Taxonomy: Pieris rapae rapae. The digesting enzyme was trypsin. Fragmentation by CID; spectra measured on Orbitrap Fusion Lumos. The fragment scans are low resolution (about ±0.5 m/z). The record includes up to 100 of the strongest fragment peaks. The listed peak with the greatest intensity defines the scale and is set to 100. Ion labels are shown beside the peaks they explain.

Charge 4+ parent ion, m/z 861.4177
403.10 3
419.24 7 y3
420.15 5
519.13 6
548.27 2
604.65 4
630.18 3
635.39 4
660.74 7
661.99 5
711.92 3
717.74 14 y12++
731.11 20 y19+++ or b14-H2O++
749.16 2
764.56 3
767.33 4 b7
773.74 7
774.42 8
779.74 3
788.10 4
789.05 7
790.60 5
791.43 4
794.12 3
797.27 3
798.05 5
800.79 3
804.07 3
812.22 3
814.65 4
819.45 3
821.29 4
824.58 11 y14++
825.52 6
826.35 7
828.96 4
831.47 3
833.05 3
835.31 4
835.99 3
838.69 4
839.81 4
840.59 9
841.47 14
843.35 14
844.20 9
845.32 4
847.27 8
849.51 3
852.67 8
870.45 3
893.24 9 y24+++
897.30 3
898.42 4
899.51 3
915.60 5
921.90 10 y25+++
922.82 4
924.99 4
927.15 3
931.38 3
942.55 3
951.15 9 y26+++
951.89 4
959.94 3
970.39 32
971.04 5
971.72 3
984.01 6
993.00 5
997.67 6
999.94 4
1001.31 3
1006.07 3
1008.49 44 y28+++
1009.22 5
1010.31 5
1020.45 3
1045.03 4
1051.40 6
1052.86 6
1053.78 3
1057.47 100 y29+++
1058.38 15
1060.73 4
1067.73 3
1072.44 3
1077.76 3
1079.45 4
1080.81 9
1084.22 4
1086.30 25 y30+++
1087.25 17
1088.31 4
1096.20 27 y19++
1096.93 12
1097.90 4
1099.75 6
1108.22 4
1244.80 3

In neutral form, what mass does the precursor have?
M = (m/z − 1.00728) × 4 = 3441.642 Da.

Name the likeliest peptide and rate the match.
WSFDGSSTGQAKPEDSDTLLIPSAVYRDPFR
Match probability: 99%

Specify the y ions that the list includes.
y3, y12, y14, y19, y24, y25, y26, y28, y29 and y30.

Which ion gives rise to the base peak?
The peak at m/z 1057.47 is the ion y29+++, which here means the last 29 residues (FDGSSTGQAKPEDSDTLLIPSAVYRDPFR), charge 3+.

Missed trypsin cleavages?
Cleavage was missed after R27, for a total of 1.